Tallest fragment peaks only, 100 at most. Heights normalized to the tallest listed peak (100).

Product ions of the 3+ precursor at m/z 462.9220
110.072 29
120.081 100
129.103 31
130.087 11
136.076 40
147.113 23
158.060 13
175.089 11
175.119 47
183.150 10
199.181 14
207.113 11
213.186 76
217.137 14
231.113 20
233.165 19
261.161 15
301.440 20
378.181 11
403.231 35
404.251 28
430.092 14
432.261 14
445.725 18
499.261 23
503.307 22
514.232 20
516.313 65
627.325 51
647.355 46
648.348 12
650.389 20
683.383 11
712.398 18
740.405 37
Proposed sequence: RINDQLMLLDR
Posterior probability: 99%
Close rivals: none
Elemental formula: C58H103N19O18S | Bond coverage: 6 of 10 | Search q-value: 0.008 | From protein: Aminopeptidase NAALADL1 (naaladl1, A2BGQ8) | Taxon: Danio rerio | Measured neutral mass: 1385.744 Da | Order not shown by the fragments: R1-D4, L9-D10
Interpreted peaks: [(175.119, "y1"), (403.231, "y3"), (499.261, "b4"), (516.313, "y4"), (627.325, "b5"), (647.355, "y5"), (740.405, "b6")]

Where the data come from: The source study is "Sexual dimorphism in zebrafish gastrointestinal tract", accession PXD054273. The sample under study is from Danio rerio. Label-free proteomics of the zebrafish gastrointestinal tract to identify proteins underlying sexual dimorphism in digestion, absorption and drug metabolism. Digest: trypsin. Tandem mass spectra were obtained on Q Exactive HF by means of HCD fragmentation.